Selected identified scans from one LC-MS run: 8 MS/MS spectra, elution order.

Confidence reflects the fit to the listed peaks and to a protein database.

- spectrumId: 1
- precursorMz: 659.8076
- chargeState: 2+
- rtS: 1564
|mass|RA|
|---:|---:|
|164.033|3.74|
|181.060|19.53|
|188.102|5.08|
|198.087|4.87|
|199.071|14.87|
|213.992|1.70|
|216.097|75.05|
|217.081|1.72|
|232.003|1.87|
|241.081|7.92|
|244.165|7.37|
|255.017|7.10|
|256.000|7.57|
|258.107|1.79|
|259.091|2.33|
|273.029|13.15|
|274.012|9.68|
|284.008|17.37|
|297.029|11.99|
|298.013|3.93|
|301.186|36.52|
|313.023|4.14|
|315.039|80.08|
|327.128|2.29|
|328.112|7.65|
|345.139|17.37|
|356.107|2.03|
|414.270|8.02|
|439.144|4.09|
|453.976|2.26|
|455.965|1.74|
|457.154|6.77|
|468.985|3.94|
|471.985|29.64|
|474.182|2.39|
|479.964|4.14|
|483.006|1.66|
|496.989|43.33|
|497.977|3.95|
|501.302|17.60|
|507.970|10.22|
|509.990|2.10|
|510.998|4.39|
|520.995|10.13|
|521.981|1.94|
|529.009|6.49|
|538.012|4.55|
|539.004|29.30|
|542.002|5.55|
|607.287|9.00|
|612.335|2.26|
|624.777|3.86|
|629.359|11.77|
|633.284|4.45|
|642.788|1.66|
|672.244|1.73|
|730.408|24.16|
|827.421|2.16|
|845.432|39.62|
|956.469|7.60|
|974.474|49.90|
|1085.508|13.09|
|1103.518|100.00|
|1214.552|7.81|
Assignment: SQEEDTQSIGPK
Confidence: high
Modified residues: none
Matched intensity: 57%
Source protein: Cryptochrome-1 (CRY1, Q16526)
Peak labels: {"188.102": "a2+", "198.087": "b2-H2O+", "199.071": "b2-NH3+", "216.097": "b2+", "217.081": "int(DT)", "241.081": "int(EE-H2O)", "244.165": "y2+", "258.107": "int(QE)", "259.091": "int(EE)", "301.186": "y3+", "327.128": "b3-H2O+", "328.112": "b3-NH3+", "345.139": "b3+", "414.270": "y4+", "457.154": "b4-NH3+", "474.182": "b4+", "501.302": "y5+", "607.287": "y11-H2O++", "612.335": "y6-NH3+", "629.359": "y6+", "672.244": "b6-H2O+", "730.408": "y7+", "827.421": "y8-H2O+", "845.432": "y8+", "956.469": "y9-H2O+", "974.474": "y9+", "1085.508": "y10-H2O+", "1103.518": "y10+", "1214.552": "y11-NH3+"}

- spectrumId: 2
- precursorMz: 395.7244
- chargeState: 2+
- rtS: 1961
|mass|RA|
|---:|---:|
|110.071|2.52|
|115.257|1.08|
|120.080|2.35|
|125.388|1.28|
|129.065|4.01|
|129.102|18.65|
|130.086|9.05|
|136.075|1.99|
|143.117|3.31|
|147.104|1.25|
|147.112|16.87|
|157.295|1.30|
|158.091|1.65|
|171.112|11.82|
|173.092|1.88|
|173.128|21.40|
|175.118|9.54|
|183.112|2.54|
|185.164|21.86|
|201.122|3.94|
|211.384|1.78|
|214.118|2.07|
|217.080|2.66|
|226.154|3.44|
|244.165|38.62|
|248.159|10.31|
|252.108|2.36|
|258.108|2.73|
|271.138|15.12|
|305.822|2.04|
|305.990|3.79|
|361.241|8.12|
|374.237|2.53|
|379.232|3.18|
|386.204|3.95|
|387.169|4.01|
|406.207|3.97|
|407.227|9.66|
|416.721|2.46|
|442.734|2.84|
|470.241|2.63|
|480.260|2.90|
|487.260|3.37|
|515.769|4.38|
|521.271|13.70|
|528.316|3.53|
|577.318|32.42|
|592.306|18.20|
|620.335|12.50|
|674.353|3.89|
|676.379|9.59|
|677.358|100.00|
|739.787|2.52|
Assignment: IGVNYPK
Confidence: high
Modified residues: none
Matched intensity: 54%
Source protein: Cryptochrome-1 (CRY1, Q16526)
Peak labels: {"129.102": "y1-H2O+", "130.086": "y1-NH3+", "136.075": "imm Y", "143.117": "a2+", "147.112": "y1+", "171.112": "b2+", "214.118": "int(VN)", "226.154": "y2-H2O+", "244.165": "y2+", "271.138": "int(GVN)", "407.227": "y3+", "521.271": "y4+", "620.335": "y5+", "677.358": "y6+"}

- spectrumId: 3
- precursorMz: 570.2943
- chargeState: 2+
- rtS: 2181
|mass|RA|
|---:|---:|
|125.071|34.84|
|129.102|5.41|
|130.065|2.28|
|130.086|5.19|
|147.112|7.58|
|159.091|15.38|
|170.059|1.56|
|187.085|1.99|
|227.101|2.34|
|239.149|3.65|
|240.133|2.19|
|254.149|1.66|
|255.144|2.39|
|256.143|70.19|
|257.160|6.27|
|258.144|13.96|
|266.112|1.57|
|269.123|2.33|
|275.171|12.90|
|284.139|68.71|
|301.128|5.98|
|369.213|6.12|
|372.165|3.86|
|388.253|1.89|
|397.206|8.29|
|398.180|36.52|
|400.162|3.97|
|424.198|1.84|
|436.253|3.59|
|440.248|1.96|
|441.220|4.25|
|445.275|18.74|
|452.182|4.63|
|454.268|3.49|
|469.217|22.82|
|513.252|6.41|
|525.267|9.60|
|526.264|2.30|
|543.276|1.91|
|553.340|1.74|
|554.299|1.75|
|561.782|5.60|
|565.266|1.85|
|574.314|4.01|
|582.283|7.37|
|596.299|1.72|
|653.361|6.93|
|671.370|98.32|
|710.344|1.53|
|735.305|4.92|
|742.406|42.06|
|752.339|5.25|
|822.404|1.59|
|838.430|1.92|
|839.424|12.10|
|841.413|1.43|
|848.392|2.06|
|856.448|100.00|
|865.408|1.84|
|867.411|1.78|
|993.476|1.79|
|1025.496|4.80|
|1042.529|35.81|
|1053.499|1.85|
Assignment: PWNAPEGIQK
Confidence: high
Modified residues: none
Matched intensity: 86%
Source protein: Cryptochrome-1 (CRY1, Q16526)
Peak labels: {"129.102": "y1-H2O+", "130.086": "y1-NH3+", "147.112": "y1+", "159.091": "imm W", "227.101": "int(PE)", "256.143": "a2+", "257.160": "y2-H2O+", "258.144": "y2-NH3+", "275.171": "y2+", "284.139": "b2+", "301.128": "int(WN)", "372.165": "int(WNA)", "388.253": "y3+", "397.206": "int(PEGI)", "398.180": "b3+", "441.220": "a4+", "445.275": "y4+", "469.217": "b4+", "513.252": "y9-NH3++", "525.267": "int(PEGIQ)", "561.782": "parent-NH3++", "574.314": "y5+", "653.361": "y6-H2O+", "671.370": "y6+", "735.305": "b7-NH3+", "742.406": "y7+", "752.339": "b7+", "838.430": "y8-H2O+", "839.424": "y8-NH3+", "848.392": "b8-NH3+", "856.448": "y8+", "865.408": "b8+", "993.476": "b9+", "1025.496": "y9-NH3+", "1042.529": "y9+"}

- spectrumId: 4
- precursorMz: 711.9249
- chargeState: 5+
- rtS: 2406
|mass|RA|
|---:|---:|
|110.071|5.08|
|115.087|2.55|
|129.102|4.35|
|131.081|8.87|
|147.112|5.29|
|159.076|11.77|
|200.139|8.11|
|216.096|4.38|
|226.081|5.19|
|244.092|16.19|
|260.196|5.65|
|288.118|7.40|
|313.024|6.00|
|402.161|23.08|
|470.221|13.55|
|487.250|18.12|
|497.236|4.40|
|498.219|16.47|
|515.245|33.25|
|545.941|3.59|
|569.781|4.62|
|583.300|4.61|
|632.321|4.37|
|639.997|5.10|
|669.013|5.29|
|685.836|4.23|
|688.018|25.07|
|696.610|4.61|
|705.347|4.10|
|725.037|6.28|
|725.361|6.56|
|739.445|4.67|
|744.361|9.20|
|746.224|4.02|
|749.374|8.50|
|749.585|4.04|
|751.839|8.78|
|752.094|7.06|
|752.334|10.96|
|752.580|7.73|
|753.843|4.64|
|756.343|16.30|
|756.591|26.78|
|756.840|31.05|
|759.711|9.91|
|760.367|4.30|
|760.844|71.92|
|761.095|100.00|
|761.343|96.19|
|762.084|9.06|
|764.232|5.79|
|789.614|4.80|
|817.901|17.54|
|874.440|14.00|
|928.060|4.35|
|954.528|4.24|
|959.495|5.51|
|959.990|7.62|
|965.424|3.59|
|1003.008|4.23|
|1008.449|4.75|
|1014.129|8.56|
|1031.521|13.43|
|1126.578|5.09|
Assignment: [Carbamyl]-ENIPGC[Carbamidomethyl]SSSGSC[Carbamidomethyl]SQGSGILHYAHGDSQQTHLLK
Confidence: fairly high
Modified residues: carbamylation on the N-terminus, carbamidomethylation on C6 and carbamidomethylation on C12
Matched intensity: 20%
Source protein: Cryptochrome-1 (CRY1, Q16526)
Peak labels: {"110.071": "imm H", "129.102": "y1-H2O+", "147.112": "y1+", "260.196": "y2+", "497.236": "b4+", "583.300": "y15+++", "632.321": "y11++", "639.997": "y17+++", "669.013": "y18+++", "688.018": "y19+++", "739.445": "y6+", "749.374": "y13++", "759.711": "y21+++", "817.901": "y14++", "874.440": "y15++", "954.528": "y8+", "959.495": "y17++", "959.990": "y17++ M+1", "1003.008": "y18++", "1031.521": "y19++", "1126.578": "y10+"}

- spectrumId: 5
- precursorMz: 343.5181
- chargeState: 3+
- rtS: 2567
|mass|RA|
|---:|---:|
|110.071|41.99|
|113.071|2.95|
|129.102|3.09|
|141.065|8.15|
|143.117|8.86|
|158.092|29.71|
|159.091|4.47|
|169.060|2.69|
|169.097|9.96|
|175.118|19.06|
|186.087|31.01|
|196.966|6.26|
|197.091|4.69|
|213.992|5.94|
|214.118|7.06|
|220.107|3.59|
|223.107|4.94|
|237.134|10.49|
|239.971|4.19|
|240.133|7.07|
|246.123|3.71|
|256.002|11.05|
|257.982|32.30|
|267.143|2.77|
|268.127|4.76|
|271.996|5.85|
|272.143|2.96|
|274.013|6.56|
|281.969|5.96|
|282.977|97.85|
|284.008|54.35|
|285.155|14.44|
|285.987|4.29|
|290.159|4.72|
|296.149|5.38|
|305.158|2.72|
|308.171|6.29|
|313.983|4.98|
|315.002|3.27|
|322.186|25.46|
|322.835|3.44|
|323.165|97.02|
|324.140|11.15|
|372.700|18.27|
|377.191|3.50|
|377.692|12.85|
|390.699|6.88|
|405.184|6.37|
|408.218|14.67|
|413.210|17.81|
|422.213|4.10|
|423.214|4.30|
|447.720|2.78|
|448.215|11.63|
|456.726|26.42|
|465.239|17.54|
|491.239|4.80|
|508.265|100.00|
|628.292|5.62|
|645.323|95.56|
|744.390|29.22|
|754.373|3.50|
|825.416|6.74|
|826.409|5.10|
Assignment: VNAVHWFR
Confidence: high
Modified residues: none
Matched intensity: 61%
Source protein: Cryptochrome-1 (CRY1, Q16526)
Peak labels: {"110.071": "imm H", "158.092": "y1-NH3+", "159.091": "imm W", "175.118": "y1+", "186.087": "int(NA)", "197.091": "b2-NH3+", "214.118": "b2+", "237.134": "int(VH)", "246.123": "y3-NH3++", "267.143": "b3-H2O+", "268.127": "b3-NH3+", "285.155": "b3+", "305.158": "y2-NH3+", "308.171": "int(AVH)", "322.186": "y2+", "323.165": "y4++", "372.700": "y5++", "408.218": "y6++", "422.213": "int(NAVH)", "423.214": "int(VHW)", "456.726": "y7-NH3++", "465.239": "y7++", "491.239": "y3-NH3+", "508.265": "y3+", "628.292": "y4-NH3+", "645.323": "y4+", "744.390": "y5+"}

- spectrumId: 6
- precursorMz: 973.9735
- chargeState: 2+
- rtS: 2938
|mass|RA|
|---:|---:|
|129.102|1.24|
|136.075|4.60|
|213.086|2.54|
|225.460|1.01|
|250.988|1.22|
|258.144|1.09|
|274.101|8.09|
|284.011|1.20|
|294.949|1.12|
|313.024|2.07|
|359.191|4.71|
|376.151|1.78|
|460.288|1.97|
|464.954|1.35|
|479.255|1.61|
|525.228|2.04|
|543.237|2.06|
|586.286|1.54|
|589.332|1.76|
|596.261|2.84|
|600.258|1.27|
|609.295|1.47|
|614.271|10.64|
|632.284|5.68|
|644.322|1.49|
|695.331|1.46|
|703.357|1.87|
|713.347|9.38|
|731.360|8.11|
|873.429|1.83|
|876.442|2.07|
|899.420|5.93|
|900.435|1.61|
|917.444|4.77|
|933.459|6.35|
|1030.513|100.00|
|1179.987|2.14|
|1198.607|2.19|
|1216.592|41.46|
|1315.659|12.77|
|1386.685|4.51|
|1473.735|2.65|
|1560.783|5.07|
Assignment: TDGLSSAVWPGGETEALTR
Confidence: high
Modified residues: none
Matched intensity: 87%
Source protein: Cryptochrome-1 (CRY1, Q16526)
Peak labels: {"258.144": "int(GLS)", "274.101": "b3+", "359.191": "int(LSSA)", "460.288": "y4+", "543.237": "b6-H2O+", "589.332": "y5+", "614.271": "b7-H2O+", "632.284": "b7+", "703.357": "a8+", "713.347": "b8-H2O+", "731.360": "b8+", "876.442": "y8+", "899.420": "b9-H2O+", "917.444": "b9+", "933.459": "y9+", "1030.513": "y10+", "1198.607": "y11-H2O+", "1216.592": "y11+", "1315.659": "y12+", "1386.685": "y13+", "1473.735": "y14+", "1560.783": "y15+"}

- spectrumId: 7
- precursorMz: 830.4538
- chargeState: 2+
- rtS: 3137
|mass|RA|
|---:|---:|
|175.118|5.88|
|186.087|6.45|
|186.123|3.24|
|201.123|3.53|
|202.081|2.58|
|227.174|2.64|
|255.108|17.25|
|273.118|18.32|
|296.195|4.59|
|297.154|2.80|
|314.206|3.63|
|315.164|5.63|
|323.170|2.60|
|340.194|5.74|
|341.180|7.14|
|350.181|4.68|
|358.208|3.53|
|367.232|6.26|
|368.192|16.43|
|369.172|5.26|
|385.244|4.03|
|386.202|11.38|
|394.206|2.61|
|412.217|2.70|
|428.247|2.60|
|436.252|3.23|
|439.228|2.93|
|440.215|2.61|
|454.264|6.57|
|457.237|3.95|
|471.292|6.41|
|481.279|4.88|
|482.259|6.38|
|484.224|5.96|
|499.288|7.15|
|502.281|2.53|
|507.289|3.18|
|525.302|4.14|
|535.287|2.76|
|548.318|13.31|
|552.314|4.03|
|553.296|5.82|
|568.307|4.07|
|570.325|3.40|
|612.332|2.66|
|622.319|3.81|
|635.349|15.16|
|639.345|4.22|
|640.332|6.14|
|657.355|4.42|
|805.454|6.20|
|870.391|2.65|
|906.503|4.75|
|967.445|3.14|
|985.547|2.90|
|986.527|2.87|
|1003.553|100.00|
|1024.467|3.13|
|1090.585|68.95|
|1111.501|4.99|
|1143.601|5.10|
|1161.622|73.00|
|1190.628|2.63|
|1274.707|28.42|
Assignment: ANSLLASPTGLSPYLR
Confidence: high
Modified residues: none
Matched intensity: 83%
Peak labels: {"175.118": "y1+", "186.087": "b2+", "201.123": "int(SL)", "202.081": "int(NS)", "227.174": "int(LL)", "255.108": "b3-H2O+", "273.118": "b3+", "296.195": "int(SLL-H2O)", "297.154": "int(NSL-H2O)", "314.206": "int(SLL)", "315.164": "int(NSL)", "358.208": "a4+", "368.192": "b4-H2O+", "369.172": "b4-NH3+", "385.244": "int(SLLA)", "386.202": "b4+", "428.247": "int(NSLL)", "471.292": "a5+", "481.279": "b5-H2O+", "482.259": "b5-NH3+", "499.288": "b5+", "502.281": "y9++", "548.318": "y4+", "552.314": "b6-H2O+", "553.296": "b6-NH3+", "570.325": "b6+", "635.349": "y5+", "639.345": "b7-H2O+", "640.332": "b7-NH3+", "657.355": "b7+", "805.454": "y7+", "906.503": "y8+", "985.547": "y9-H2O+", "986.527": "y9-NH3+", "1003.553": "y9+", "1090.585": "y10+", "1161.622": "y11+", "1274.707": "y12+"}

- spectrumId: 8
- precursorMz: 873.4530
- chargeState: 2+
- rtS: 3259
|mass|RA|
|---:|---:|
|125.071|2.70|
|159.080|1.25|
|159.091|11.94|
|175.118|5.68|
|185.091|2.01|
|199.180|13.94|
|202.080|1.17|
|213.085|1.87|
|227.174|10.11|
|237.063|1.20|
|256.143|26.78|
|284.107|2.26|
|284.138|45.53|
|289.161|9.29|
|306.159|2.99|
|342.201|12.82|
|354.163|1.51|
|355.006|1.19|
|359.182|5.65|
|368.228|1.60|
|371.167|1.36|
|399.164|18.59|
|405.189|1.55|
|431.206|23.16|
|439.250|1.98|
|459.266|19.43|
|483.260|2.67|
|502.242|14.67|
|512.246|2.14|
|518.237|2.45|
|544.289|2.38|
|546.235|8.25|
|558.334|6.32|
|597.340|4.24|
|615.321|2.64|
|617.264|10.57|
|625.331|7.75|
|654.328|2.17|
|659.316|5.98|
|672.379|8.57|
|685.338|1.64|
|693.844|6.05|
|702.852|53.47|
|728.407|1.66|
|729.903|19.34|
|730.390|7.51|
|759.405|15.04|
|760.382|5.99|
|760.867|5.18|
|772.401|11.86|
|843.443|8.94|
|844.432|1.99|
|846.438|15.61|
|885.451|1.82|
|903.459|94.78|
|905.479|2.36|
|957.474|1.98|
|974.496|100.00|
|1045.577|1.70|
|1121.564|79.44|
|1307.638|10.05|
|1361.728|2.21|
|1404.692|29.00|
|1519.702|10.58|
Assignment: ILDPWFAGSSNVGINR
Confidence: high
Modified residues: none
Matched intensity: 86%
Source protein: Cryptochrome-1 (CRY1, Q16526)
Peak labels: {"159.091": "imm W", "175.118": "y1+", "185.091": "int(DP-CO)", "199.180": "a2+", "202.080": "int(SN)", "213.085": "int(DP)", "227.174": "b2+", "256.143": "int(PW-CO)", "284.138": "int(PW)", "289.161": "y2+", "342.201": "b3+", "399.164": "int(DPW)", "405.189": "int(WFA)", "431.206": "int(PWF)", "439.250": "b4+", "459.266": "y4+", "502.242": "int(PWFA)", "512.246": "int(LDPW)", "546.235": "int(DPWF)", "558.334": "y5+", "597.340": "a5+", "625.331": "b5+", "654.328": "y12++", "672.379": "y6+", "693.844": "y13-H2O++", "702.852": "y13++", "759.405": "y7+", "772.401": "b6+", "843.443": "b7+", "846.438": "y8+", "885.451": "y9-H2O+", "903.459": "y9+", "957.474": "y10-NH3+", "974.496": "y10+", "1121.564": "y11+", "1307.638": "y12+", "1404.692": "y13+"}

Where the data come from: In terms of species, the sample is from Homo sapiens. Ion dissociation was performed by HCD.